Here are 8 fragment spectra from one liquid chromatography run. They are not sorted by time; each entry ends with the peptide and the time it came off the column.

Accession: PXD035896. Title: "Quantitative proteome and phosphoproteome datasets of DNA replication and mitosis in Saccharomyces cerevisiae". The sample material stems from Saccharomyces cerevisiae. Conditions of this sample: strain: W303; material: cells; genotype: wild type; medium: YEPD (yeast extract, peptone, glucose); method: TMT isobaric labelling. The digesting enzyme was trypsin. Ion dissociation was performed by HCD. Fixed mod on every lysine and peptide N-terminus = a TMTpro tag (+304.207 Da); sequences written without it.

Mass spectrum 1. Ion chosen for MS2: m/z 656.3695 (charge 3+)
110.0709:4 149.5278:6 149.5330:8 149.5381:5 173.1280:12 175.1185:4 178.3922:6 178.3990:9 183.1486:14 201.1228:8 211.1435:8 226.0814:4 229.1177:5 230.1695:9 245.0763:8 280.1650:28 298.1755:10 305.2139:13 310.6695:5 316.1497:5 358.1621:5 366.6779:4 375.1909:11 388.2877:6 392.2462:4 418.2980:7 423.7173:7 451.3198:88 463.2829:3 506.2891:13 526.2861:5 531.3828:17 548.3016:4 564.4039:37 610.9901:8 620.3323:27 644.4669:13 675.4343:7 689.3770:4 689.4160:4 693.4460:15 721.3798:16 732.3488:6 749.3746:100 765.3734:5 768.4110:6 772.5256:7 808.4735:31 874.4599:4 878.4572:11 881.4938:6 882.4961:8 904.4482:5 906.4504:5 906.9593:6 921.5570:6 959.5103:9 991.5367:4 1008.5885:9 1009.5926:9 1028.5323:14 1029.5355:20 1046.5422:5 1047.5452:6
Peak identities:
451.3198,y1
564.4039,y2
693.4460,y3
808.4735,y4
921.5570,y5
1008.5885,y6
392.2462,b1
506.2891,b2
620.3323,b3
749.3746,b4
959.5103,b6
1046.5422,b7
675.4343,y3-H2O
732.3488,b4-NH3
1028.5323,b7-H2O
721.3798,a4
173.1280,int(LS-CO)
183.1486,int(PL-CO)
201.1228,int(LS)
211.1435,int(PL)
229.1177,int(ID)
245.0763,int(DE)
280.1650,int(PLS-H2O)
298.1755,int(PLS)
316.1497,int(SID)
358.1621,int(IDE)
526.2861,int(PLSID)
305.2139,whole tag
1009.5926,y6 isotope
1047.5452,b7 isotope
Possible sequences:
- SNNEPLSIDELK, near certain, 99%
Elution time: 36.9 minutes

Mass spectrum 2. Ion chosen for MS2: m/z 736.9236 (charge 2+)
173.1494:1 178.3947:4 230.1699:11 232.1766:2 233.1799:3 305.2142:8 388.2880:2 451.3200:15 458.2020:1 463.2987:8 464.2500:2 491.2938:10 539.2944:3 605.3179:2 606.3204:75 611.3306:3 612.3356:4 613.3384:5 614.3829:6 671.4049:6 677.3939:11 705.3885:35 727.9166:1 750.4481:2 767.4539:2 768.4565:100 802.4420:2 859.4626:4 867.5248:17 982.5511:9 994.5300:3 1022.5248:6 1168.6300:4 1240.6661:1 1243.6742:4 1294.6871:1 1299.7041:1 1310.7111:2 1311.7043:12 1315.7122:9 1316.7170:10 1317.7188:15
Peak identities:
451.3200,y1
614.3829,y2
671.4049,y3
768.4565,y4
867.5248,y5
982.5511,y6
491.2938,b1
606.3204,b2
705.3885,b3
802.4420,b4
859.4626,b5
1022.5248,b6
750.4481,y4-H2O
463.2987,a1
677.3939,a3
994.5300,a6
727.9166,precursor-H2O++
305.2142,whole tag
Possible sequences:
- WDVPGYK, near certain, 99%
Elution time: 30.4 minutes

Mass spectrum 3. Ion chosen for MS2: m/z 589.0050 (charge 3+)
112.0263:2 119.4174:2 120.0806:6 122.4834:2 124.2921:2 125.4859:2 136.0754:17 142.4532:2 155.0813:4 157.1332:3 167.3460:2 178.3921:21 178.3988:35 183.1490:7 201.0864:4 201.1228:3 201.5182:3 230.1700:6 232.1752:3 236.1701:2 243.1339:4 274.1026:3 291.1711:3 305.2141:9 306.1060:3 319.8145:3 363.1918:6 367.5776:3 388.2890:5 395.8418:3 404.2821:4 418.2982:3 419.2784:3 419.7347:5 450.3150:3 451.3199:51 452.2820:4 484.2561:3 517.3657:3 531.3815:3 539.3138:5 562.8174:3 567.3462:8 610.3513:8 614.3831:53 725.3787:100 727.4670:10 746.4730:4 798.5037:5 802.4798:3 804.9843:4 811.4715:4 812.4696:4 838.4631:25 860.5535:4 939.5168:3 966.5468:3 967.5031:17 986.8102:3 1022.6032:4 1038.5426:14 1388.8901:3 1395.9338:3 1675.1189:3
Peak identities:
451.3199,y1
614.3831,y2
727.4670,y3
798.5037,y4
452.2820,b1
539.3138,b2
610.3513,b3
725.3787,b4
838.4631,b5
967.5031,b6
1038.5426,b7
939.5168,a6
201.0864,int(EA)
243.1339,int(IE)
274.1026,int(SAD)
120.0806,imm. F
136.0754,imm. Y
305.2141,whole tag
Possible sequences:
- FSADIEALYK, near certain, 99%
Elution time: 54.4 minutes

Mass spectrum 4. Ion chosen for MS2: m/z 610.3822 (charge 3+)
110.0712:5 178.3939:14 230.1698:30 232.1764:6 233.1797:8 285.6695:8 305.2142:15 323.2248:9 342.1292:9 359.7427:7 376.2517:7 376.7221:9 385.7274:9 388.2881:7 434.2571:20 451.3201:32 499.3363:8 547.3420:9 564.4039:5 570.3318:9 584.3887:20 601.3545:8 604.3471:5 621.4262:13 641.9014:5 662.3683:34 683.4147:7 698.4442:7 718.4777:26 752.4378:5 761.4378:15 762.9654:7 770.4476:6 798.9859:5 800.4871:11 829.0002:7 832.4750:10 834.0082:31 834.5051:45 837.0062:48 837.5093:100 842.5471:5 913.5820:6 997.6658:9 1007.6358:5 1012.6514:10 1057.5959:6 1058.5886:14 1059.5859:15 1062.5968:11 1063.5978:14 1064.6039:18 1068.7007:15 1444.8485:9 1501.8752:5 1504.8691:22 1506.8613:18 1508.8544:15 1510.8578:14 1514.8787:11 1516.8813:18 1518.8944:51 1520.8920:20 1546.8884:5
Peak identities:
451.3201,y1
997.6658,y4
499.3363,y4++
1068.7007,y5
584.3887,y6++
641.9014,y7++
698.4442,y8++
434.2571,b1
547.3420,b2
662.3683,b3
761.4378,b4
832.4750,b5
305.2142,whole tag
Possible sequences:
- EIDVAGGKK, near certain, 99%
Elution time: 14.5 minutes

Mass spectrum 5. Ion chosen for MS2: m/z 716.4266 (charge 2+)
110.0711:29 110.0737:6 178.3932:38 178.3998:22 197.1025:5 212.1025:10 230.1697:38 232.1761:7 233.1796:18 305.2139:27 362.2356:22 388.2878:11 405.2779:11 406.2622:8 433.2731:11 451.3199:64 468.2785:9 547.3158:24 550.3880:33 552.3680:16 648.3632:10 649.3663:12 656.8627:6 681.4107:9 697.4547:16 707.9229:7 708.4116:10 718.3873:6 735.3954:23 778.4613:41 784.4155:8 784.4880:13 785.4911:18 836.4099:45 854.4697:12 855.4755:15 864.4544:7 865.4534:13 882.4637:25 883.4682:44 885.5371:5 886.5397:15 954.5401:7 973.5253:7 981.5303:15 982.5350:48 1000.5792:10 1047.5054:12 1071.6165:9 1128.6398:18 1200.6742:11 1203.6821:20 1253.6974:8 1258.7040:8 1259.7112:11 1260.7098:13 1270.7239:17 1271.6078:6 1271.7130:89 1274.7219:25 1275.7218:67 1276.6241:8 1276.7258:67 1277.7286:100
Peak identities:
451.3199,y1
550.3880,y2
697.4547,y3
784.4880,y4
885.5371,y5
362.2356,b1
433.2731,b2
547.3158,b3
648.3632,b4
735.3954,b5
882.4637,b6
981.5303,b7
864.4544,b6-H2O
405.2779,a2
854.4697,a6
305.2139,whole tag
Possible sequences:
- GANTSFVK, near certain, 99%
Elution time: 13.0 minutes

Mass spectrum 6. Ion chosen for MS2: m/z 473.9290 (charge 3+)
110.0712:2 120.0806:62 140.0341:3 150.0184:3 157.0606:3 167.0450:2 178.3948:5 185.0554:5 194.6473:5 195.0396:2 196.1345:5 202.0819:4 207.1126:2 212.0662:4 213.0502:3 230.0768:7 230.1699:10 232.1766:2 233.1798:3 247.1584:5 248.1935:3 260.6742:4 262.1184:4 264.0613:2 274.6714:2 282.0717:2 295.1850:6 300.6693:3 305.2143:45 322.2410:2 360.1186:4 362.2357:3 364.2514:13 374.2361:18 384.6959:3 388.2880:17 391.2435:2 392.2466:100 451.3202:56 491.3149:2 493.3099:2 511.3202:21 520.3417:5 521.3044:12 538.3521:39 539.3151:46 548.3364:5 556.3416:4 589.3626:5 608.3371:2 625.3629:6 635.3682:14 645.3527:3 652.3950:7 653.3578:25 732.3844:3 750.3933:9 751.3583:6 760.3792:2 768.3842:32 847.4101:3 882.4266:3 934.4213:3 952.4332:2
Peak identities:
451.3202,y1
538.3521,y2
652.3950,y3
392.2466,b1
539.3151,b2
653.3578,b3
768.3842,b4
882.4266,b5
520.3417,y2-H2O
260.6742,y2-H2O++
635.3682,y3-NH3
750.3933,y4-NH3
521.3044,b2-H2O
751.3583,b4-NH3
952.4332,b6-NH3
364.2514,a1
511.3202,a2
625.3629,a3
202.0819,int(NS)
230.0768,int(ND)
262.1184,int(FN)
120.0806,imm. F
305.2143,whole tag
Possible sequences:
- SFNDNSK, near certain, 99%
Elution time: 7.7 minutes

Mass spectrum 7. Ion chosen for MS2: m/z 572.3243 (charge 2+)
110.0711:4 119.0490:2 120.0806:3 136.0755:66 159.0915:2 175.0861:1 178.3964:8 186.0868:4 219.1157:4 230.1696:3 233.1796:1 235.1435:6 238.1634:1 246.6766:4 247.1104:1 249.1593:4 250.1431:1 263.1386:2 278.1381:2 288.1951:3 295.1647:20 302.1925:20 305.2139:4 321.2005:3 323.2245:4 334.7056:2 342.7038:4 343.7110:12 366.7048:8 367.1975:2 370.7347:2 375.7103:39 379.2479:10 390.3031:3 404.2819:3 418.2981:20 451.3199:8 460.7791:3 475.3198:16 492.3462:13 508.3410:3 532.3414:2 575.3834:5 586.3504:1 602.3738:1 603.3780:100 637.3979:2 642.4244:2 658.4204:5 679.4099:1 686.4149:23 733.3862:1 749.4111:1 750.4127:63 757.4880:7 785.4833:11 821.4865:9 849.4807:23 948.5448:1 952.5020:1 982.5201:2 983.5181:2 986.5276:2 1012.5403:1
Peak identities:
295.1647,y2
418.2981,b1
475.3198,b2
603.3780,b3
750.4127,b4
849.4807,b5
1012.5403,b6
586.3504,b3-NH3
686.4149,b4-CH4SO
733.3862,b4-NH3
785.4833,b5-CH4SO
948.5448,b6-CH4SO
390.3031,a1
575.3834,a3
821.4865,a5
186.0868,int(GQ)
219.1157,int(M(+15.99)V-CO)
235.1435,int(VY-CO)
247.1104,int(M(+15.99)V)
263.1386,int(VY)
136.0755,imm. Y
305.2139,whole tag
Possible sequences:
- LGQM(+15.99)VYI, near certain, 99%
Elution time: 38.7 minutes

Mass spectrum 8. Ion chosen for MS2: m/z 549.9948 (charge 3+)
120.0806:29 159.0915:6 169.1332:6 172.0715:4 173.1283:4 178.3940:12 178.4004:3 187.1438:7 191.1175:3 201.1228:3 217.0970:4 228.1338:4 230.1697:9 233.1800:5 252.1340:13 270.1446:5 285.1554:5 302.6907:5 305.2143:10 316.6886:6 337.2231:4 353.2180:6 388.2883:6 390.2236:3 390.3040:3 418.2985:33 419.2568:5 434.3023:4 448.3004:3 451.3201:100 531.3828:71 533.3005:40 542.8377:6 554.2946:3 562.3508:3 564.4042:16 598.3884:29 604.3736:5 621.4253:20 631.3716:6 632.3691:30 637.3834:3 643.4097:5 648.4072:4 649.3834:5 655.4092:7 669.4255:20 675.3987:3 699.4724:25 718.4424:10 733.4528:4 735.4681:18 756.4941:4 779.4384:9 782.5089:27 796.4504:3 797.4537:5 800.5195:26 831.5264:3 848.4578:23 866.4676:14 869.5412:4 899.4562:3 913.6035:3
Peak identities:
451.3201,y1
598.3884,y2
669.4255,y3
782.5089,y4
869.5412,y5
419.2568,b1
533.3005,b2
632.3691,b3
779.4384,b4
866.4676,b5
848.4578,b5-H2O
604.3736,a3
173.1283,int(SI-CO)
201.1228,int(SI)
120.0806,imm. F
305.2143,whole tag
Possible sequences:
- NNVFSIAFK, near certain, 99%
Elution time: 54.6 minutes